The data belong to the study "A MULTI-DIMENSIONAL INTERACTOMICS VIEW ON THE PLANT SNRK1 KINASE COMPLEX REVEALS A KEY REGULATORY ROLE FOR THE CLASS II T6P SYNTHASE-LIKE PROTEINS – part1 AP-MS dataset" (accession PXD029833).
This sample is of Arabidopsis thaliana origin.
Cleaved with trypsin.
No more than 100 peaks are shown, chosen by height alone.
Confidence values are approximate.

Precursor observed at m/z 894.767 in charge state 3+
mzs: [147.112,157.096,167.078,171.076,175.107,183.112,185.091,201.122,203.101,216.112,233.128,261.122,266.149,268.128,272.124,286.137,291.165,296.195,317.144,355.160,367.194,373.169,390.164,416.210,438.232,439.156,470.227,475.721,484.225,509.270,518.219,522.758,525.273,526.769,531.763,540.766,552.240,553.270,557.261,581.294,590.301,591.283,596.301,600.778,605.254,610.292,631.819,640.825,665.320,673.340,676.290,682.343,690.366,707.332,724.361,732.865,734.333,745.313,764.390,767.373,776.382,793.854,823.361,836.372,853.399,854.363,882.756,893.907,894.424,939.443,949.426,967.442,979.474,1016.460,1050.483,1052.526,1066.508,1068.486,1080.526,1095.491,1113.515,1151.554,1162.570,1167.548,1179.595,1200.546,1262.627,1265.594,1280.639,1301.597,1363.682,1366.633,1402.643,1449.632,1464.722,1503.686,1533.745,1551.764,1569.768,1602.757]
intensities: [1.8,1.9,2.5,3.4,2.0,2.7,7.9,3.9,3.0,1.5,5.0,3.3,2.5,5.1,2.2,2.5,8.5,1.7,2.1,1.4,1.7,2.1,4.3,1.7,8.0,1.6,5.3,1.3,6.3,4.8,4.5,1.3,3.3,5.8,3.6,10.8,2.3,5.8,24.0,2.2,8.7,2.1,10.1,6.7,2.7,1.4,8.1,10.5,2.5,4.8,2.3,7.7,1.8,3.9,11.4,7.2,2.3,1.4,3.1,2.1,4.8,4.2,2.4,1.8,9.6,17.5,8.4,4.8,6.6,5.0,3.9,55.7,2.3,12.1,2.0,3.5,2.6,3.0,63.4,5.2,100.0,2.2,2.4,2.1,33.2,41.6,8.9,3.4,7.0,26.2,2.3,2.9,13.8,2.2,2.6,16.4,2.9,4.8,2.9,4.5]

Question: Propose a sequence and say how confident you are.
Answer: TTNVHGDELIVTTTSPYEQSAFGSK
How sure: 0.99
Close rivals: none

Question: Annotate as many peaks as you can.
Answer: y1 = 147.11, a2 = 175.11, internal VT-H2O = 183.11, b2-H2O = 185.09, internal VT = 201.12, b2 = 203.10, internal PY-CO = 233.13, internal PY = 261.12, internal TSP-H2O = 268.13, internal TSP = 286.14, y3 = 291.17, b3 = 317.14, internal PYE = 390.16, b4 = 416.21, y4 = 438.23, internal HGDE = 439.16, b9++ = 484.23, y5 = 509.27, internal PYEQ = 518.22, a5 = 525.27, b10-H2O++ = 531.76, b10++ = 540.77, b5 = 553.27, y10++ = 557.26, b11-H2O++ = 581.29, b11++ = 590.30, y6 = 596.30, y11++ = 600.78, internal PYEQS = 605.25, b6 = 610.29, b12-H2O++ = 631.82, b12++ = 640.83, internal PYEQSA = 676.29, b13-H2O++ = 682.34, y7-NH3 = 707.33, y7 = 724.36, b14-H2O++ = 732.87, b15-H2O++ = 776.38, y8-NH3 = 836.37, y8 = 853.40, b8 = 854.36, a9 = 939.44, b9-H2O = 949.43, b9 = 967.44, y9 = 1016.46, a10 = 1052.53, b10 = 1080.53, y10 = 1113.52, b11-NH3 = 1162.57, b11 = 1179.60, y11 = 1200.55, b12-H2O = 1262.63, b12 = 1280.64, y12 = 1301.60, b13-H2O = 1363.68, y13 = 1402.64, b14-H2O = 1464.72, y14 = 1503.69, b15-H2O = 1551.76, b15 = 1569.77, y15 = 1602.76

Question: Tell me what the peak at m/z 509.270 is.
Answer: Ion y5 is the peak at m/z 509.270: the last 5 residues (AFGSK), charge 1+.

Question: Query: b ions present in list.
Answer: b2, b3, b4, b5, b6, b8, b9, b10, b11, b12 and b15.

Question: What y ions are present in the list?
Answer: y1, y3, y4, y5, y6, y7, y8, y9, y10, y11, y12, y13, y14 and y15.

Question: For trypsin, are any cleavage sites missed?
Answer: No, none.